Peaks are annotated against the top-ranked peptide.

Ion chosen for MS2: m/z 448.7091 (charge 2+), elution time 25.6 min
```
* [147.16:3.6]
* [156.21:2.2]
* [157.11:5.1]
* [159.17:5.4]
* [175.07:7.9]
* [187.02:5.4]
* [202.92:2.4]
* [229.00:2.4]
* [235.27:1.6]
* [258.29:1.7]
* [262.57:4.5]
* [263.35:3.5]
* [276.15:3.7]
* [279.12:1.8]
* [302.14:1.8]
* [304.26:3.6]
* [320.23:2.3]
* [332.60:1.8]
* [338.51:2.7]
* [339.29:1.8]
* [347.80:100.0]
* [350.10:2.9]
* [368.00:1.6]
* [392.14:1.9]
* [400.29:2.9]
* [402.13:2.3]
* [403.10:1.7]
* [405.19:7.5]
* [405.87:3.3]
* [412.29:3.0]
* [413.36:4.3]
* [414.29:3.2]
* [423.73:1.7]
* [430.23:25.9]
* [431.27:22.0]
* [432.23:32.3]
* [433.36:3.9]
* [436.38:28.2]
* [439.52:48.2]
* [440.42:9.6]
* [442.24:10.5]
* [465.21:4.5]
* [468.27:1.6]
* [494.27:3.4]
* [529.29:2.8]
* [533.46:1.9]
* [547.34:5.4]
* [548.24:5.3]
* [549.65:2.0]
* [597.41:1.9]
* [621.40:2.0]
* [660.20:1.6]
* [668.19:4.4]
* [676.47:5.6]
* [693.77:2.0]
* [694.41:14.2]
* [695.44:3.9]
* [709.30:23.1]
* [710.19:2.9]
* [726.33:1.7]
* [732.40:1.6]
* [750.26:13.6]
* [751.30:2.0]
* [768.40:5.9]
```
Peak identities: 147.16 = y1 +K | 276.15 = y2 +E | 432.23 = y3 +R | 547.34 = y4 +D | 694.41 = y5 +F | 347.80 = y5²⁺ | 405.19 = y6²⁺ +D | 350.10 = b3 +SDF | 465.21 = b4 +D | 621.40 = b5 +R | 750.26 = b6 +E | 529.29 = y4-H2O | 676.47 = y5-H2O | 175.07 = a2 | 439.52 = parent-H2O²⁺ | 433.36 = y3 13C | 695.44 = y5 13C | 751.30 = b6 13C
Proposed peptides:
* SDFDREK 99%
PTMs: none
Elemental formula: C37H57N11O15
Monoisotopic mass: 895.4036 Da
Mass error: +0.1 ppm
Explained intensity: 53%
Bonds covered: 6 of 6
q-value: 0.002
Measured neutral mass: 895.404 Da
Termini: one end was not made by the enzyme

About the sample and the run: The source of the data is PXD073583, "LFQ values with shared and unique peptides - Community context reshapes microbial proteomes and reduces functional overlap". Cell pellets sonicated, proteins separated by SDS-PAGE with in-gel digestion, or S-Trap plus basic pH reversed-phase fractionation for pairwise pellets; supernatants enriched with StrataClean beads then gel. C18 nanoLC, CID data-dependent MS/MS on LTQ Orbitrap, Velos Pro or Elite. For digestion, trypsin was used. MS/MS fragmentation: CID. Fragment masses are of low resolution, good to about 0.5 m/z.